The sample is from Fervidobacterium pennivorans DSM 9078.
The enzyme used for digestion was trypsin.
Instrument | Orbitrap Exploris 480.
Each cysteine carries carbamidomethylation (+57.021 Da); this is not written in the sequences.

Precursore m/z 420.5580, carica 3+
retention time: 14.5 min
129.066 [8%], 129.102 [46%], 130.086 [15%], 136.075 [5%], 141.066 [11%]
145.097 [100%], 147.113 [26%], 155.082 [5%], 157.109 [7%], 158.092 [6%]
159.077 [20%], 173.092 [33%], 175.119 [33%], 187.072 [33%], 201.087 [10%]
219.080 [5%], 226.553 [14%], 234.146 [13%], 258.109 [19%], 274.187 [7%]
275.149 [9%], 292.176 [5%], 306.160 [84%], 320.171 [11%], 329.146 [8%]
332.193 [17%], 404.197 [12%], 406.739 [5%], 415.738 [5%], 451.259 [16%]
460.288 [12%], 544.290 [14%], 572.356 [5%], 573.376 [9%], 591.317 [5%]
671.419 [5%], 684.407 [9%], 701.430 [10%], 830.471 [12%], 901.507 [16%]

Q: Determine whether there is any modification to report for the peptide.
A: None to report.

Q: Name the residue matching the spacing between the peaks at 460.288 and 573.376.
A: A difference of 113.088 is observed; it matches leucine or isoleucine (L/I), residue mass 113.084.

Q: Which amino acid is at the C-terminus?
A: Lysine (K)

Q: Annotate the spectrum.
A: internal AG (129.07), y1-18 (129.10), y1-17 (130.09), a2 (145.10), y1 (147.11), b2-18 (155.08), internal GE-28 (159.08), b2 (173.09), internal GE (187.07), internal EA (201.09), internal EQ (258.11), internal AEQ (329.15), y3 (332.19), y7-18(2+) (406.74), y7(2+) (415.74), y8(2+) (451.26), y4 (460.29), y10(2+) (544.29), y5 (573.38), y6-17 (684.41), y6 (701.43), y7 (830.47), y8 (901.51)

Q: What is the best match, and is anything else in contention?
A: TAGEAEQLKGQK
Certainty: 99%

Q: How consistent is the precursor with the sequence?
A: The expected m/z is 420.5579, making the error +0.3 ppm.